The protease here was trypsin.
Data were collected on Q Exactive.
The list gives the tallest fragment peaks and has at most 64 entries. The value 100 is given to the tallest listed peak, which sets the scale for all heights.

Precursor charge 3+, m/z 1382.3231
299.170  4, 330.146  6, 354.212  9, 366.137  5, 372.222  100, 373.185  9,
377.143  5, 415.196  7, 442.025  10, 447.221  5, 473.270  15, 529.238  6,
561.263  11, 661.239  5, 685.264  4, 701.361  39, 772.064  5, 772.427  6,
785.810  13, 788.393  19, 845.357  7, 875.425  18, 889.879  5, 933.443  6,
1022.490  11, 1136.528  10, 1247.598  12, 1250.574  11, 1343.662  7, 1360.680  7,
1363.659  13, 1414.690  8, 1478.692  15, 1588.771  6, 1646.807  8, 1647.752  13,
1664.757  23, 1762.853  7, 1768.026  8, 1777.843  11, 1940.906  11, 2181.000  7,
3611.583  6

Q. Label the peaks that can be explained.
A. int. PMT (330.146), y4-18 (354.212), y4 (372.222), int. PFQ (373.185), int. DFN (377.143), int. IWD (415.196), b4 (447.221), y5 (473.270), int. WDLN (529.238), b5 (561.263), y7 (701.361), y8 (788.393), y9 (875.425), b8 (933.443), y10 (1022.490), y11 (1136.528), b11 (1247.598), y12 (1250.574), b12-17 (1343.662), b12 (1360.680), y13 (1363.659), b13-17 (1414.690), y14 (1478.692), b16 (1646.807), y15 (1664.757), y16 (1777.843), y17 (1940.906)

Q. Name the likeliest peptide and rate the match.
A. ALDFNPFQSNLLASGANDSEIYIWDLNNFSSPMTPGAK, near certain, 99%

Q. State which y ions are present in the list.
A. y4, y5, y7, y8, y9, y10, y11, y12, y13, y14, y15, y16 and y17.

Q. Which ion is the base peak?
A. At m/z 372.222: y4, corresponding to the last 4 residues (PGAK), charge 1+.

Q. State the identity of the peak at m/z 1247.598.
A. The peak at m/z 1247.598 is assigned to b11, which represents the first 11 residues (ALDFNPFQSNL), charge 1+.